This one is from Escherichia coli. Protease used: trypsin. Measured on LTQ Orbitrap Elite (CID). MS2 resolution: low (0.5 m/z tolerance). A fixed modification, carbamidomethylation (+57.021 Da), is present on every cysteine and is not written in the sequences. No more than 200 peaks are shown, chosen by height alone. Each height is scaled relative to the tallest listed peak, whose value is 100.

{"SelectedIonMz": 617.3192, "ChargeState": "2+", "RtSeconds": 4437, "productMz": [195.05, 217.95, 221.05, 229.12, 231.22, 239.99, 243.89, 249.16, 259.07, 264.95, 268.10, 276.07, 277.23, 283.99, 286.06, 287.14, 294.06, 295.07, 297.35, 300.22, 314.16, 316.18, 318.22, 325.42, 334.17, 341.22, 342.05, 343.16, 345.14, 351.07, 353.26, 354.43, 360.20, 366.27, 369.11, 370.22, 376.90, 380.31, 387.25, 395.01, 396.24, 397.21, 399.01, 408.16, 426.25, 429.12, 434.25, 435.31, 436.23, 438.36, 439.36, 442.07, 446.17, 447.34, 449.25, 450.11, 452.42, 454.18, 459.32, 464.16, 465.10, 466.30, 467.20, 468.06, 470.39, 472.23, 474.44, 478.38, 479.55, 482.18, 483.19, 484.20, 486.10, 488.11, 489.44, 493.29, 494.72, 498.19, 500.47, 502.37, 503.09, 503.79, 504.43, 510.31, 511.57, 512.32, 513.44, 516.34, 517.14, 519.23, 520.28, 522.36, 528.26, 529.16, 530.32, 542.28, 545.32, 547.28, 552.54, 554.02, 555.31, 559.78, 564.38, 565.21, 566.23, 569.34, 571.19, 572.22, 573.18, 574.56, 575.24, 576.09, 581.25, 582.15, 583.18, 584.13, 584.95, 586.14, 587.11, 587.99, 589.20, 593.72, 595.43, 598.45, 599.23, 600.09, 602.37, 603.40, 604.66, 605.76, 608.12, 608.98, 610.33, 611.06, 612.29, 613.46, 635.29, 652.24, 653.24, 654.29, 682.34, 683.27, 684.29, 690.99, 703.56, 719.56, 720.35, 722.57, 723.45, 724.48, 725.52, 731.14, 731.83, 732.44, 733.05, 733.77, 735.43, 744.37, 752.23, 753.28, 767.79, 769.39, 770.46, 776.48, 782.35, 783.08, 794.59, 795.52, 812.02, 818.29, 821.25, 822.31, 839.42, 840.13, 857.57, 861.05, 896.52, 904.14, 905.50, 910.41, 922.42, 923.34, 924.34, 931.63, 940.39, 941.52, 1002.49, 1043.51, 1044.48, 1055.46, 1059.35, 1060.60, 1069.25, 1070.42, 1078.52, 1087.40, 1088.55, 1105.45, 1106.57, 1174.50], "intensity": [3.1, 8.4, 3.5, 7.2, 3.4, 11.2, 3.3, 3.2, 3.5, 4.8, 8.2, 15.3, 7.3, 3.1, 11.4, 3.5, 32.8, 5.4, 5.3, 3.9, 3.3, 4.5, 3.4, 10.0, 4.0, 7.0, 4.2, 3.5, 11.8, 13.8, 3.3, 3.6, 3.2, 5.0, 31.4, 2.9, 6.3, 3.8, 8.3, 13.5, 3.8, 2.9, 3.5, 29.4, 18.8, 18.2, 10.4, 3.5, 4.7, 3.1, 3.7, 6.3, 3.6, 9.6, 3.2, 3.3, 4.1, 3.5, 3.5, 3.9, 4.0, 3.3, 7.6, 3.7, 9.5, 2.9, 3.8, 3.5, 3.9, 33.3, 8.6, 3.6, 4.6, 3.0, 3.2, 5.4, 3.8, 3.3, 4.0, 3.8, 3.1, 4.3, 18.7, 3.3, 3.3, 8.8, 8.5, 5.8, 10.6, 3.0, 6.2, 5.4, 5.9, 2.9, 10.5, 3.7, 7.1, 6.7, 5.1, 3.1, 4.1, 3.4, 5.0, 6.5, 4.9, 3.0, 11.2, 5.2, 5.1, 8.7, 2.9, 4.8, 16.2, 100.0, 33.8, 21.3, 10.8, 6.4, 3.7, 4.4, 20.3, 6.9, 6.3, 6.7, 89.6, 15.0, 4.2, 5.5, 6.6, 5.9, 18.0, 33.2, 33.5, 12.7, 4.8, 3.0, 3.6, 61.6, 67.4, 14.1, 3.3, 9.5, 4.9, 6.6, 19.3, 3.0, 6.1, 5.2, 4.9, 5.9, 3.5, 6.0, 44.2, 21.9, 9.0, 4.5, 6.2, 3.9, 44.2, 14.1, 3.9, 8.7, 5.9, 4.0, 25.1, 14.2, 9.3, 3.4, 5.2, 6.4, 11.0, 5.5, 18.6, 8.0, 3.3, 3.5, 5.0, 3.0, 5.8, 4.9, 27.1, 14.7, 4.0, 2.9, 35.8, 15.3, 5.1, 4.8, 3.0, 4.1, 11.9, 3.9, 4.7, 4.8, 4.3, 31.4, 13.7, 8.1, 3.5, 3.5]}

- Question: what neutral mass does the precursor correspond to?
  (m/z − 1.00728) × 2 = 1232.624 Da.

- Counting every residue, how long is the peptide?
  Peptide length = 10 residues.

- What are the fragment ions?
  {"294.06": "y2 +FK", "395.01": "y3 +T", "482.18": "y4 +S", "581.25": "y5 +V", "652.24": "y6 +A", "467.20": "b3 +RFY", "582.15": "b4 +D", "653.24": "b5 +A", "752.23": "b6 +V", "839.42": "b7 +S", "940.39": "b8 +T", "1087.40": "b9 +F", "464.16": "y4-H2O", "286.06": "b2-H2O", "450.11": "b3-NH3", "565.21": "b4-NH3", "821.25": "b7-H2O", "922.42": "b8-H2O", "1070.42": "b9-NH3", "276.07": "a2 or y2-H2O", "608.12": "precursor-H2O^2", "483.19": "y4+i", "583.18": "b4+i", "654.29": "b5+i", "753.28": "b6+i", "941.52": "b8+i", "1088.55": "b9+i"}

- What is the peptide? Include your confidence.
  RFYDAVSTFK (secure, 99%)